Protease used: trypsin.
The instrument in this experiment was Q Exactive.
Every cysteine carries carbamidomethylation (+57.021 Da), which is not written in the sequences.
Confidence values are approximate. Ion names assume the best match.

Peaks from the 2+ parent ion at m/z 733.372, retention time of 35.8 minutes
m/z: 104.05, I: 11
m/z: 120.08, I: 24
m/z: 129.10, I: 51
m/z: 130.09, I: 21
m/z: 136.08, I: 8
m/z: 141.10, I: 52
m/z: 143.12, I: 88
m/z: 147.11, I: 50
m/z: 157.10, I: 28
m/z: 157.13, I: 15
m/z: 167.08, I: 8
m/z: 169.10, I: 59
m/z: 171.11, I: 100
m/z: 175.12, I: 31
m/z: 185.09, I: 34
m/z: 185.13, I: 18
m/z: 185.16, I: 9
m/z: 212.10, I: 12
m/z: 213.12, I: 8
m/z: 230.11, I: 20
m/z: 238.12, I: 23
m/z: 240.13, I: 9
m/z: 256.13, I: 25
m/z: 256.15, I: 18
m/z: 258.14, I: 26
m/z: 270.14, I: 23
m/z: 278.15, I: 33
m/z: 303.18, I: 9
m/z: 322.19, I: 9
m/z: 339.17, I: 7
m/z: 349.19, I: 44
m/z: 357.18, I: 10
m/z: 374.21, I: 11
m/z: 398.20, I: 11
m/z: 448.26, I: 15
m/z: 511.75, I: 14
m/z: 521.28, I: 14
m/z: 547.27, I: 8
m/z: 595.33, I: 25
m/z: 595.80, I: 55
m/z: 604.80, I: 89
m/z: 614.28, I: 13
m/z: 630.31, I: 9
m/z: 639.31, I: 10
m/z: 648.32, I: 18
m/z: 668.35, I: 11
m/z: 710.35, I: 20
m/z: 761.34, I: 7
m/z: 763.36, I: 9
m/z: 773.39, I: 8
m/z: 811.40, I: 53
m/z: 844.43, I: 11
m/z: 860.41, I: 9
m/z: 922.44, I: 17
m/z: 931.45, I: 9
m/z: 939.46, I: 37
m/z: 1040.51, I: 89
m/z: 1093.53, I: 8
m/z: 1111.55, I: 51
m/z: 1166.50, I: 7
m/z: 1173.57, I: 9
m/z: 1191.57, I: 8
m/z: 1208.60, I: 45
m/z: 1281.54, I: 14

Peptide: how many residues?
The peptide is 14 residues long.

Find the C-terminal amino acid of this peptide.
Lysine (K).

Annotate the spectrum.
y1 +K: 147.11
y2 +M: 278.15
y3 +A: 349.19
y4 +V: 448.26
y5 +F: 595.33
y6 +D: 710.35
y7 +T: 811.40
y8 +Q: 939.46
y9 +T: 1040.51
y10 +A: 1111.55
y11 +P: 1208.60
y11++: 604.80
y12++ +S: 648.32
b2 +GL: 171.11
b3 +S: 258.14
y1-H2O: 129.10
y1-NH3: 130.09
y8-NH3: 922.44
y9-H2O++: 511.75
y10-H2O: 1093.53
y10-H2O++: 547.27
y11-NH3: 1191.57
y11-H2O++: 595.80
y12-H2O++: 639.31
b3-H2O: 240.13
a2: 143.12
PA-CO internal: 141.10
SP-CO internal: 157.10
SP-H2O internal: 167.08
PA internal: 169.10
SP internal: 185.09
TQ-H2O internal: 212.10
TQ internal: 230.11
SPA-H2O internal: 238.12
SPA internal: 256.13
PAT internal: 270.14
SPAT internal: 357.18
PATQ internal: 398.20
PATQTD internal: 614.28
imm M: 104.05
imm F: 120.08

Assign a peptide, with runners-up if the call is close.
* GLSPATQTDFVAMK (0.99)

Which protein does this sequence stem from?
Lipoprotein (MXAN_5243, Q1D1S8), residues 51 to 64.